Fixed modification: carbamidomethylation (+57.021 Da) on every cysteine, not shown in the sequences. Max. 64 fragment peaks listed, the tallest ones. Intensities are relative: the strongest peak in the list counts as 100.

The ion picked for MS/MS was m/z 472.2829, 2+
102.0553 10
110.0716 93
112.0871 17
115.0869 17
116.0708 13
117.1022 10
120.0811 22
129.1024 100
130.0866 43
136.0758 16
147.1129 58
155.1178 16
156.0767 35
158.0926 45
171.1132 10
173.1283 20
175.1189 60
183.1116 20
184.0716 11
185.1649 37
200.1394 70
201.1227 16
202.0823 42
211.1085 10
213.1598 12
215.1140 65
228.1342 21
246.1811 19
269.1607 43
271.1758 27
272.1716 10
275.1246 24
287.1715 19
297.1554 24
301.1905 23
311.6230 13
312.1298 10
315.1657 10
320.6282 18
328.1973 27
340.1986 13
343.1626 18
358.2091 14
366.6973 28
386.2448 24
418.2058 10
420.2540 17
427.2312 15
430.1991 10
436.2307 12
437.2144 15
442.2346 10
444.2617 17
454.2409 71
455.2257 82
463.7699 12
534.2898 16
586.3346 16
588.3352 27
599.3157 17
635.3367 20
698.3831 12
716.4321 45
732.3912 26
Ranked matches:
1. NLKNEVVK [very strong, 99%]
Modifications: none | Elemental formula: C41H74N12O13 | Calculated mass: 942.5498 Da | Mass error: +1.5 ppm | Share of listed intensity explained: 26% | Bond coverage: 5 of 7 | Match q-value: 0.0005 | Measured neutral mass: 942.551 Da | Order taken from the database: N1-L2, N4-E5
Peak annotations:
102.0553 10 imm. E
110.0716 93 unassigned
112.0871 17 unassigned
115.0869 17 unassigned
116.0708 13 unassigned
117.1022 10 unassigned
120.0811 22 unassigned
129.1024 100 y1-H2O+
130.0866 43 y1-NH3+
136.0758 16 unassigned
147.1129 58 y1+
155.1178 16 unassigned
156.0767 35 unassigned
158.0926 45 unassigned
171.1132 10 unassigned
173.1283 20 unassigned
175.1189 60 unassigned
183.1116 20 unassigned
184.0716 11 unassigned
185.1649 37 unassigned
200.1394 70 a2+
201.1227 16 unassigned
202.0823 42 unassigned
211.1085 10 b2-NH3+
213.1598 12 unassigned
215.1140 65 unassigned
228.1342 21 b2+
246.1811 19 y2+
269.1607 43 unassigned
271.1758 27 unassigned
272.1716 10 unassigned
275.1246 24 unassigned
287.1715 19 unassigned
297.1554 24 unassigned
301.1905 23 unassigned
311.6230 13 unassigned
312.1298 10 unassigned
315.1657 10 unassigned
320.6282 18 unassigned
328.1973 27 unassigned
340.1986 13 unassigned
343.1626 18 unassigned
358.2091 14 unassigned
366.6973 28 unassigned
386.2448 24 unassigned
418.2058 10 unassigned
420.2540 17 unassigned
427.2312 15 unassigned
430.1991 10 unassigned
436.2307 12 unassigned
437.2144 15 unassigned
442.2346 10 unassigned
444.2617 17 unassigned
454.2409 71 unassigned
455.2257 82 unassigned
463.7699 12 precursor-NH3++
534.2898 16 unassigned
586.3346 16 unassigned
588.3352 27 y5+
599.3157 17 b5+
635.3367 20 unassigned
698.3831 12 b6+
716.4321 45 y6+
732.3912 26 unassigned

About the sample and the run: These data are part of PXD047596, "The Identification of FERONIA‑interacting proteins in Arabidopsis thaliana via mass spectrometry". Material from Arabidopsis thaliana was analysed. The study aims to identify proteins that interact with the receptor-like kinase FERONIA in Arabidopsis thaliana. Proteins were immunoprecipitated from FER-GFP transgenic plants and compared with a GFP control pull-down by mass spectrometry. Proteins were digested with trypsin. For these measurements the instrument was Q Exactive HF-X and fragmentation was done by HCD.